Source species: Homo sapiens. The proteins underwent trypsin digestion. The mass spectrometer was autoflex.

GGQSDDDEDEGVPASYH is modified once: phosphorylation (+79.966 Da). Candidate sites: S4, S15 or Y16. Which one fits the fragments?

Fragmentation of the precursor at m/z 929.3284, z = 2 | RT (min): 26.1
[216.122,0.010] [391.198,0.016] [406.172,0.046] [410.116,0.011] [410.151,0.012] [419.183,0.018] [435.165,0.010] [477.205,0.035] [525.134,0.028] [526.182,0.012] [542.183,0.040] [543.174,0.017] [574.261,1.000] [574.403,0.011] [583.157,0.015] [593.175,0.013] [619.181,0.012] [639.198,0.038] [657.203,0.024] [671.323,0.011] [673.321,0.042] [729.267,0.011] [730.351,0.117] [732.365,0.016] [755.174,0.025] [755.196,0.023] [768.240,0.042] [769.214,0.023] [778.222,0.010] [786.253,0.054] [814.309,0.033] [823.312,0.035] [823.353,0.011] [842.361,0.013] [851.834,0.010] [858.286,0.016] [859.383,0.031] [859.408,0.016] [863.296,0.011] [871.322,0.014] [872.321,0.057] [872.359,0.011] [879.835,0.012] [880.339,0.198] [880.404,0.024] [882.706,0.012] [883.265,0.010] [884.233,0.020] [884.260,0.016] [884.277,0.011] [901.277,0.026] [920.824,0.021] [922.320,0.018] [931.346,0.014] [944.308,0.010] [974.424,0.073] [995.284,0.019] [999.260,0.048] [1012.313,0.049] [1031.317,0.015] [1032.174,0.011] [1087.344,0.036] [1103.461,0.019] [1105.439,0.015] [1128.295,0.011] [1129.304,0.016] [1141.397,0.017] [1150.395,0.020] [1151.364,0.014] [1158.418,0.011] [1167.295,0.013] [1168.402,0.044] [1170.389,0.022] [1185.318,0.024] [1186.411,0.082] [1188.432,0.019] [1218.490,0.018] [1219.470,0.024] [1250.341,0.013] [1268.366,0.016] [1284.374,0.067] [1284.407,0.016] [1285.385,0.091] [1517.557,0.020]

The modified residue is S4: GGQS[Phospho]DDDEDEGVPASYH. Judged by y5 at 574.261, y7 at 730.351 and y9 at 974.424, the fit is to S4 and not to S15. The evidence from y5 at 574.261, y7 at 730.351 and y9 at 974.424 fits S4 and not Y16.

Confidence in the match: near certain
Peak identities:
406.172 → y3
477.205 → y4
525.134 → b5
542.183 → b6-H3PO4
574.261 → y5
657.203 → b7-H3PO4
673.321 → y6
730.351 → y7
755.196 → b7
786.253 → b8-H3PO4
823.312 → y15-H3PO4++
851.834 → y16-H3PO4++
859.383 → y8
863.296 → y15-H2O++
872.321 → y15++
880.339 → prec-H3PO4++
884.233 → b8
901.277 → b9-H3PO4
920.824 → prec-NH3++
974.424 → y9
999.260 → b9
1087.344 → b11-H3PO4
1103.461 → y10
1128.295 → b10
1167.295 → b11-H2O
1185.318 → b11
1186.411 → b12-H3PO4
1218.490 → y11
1284.374 → b12
1285.385 → b12 M+1
1517.557 → y14-H3PO4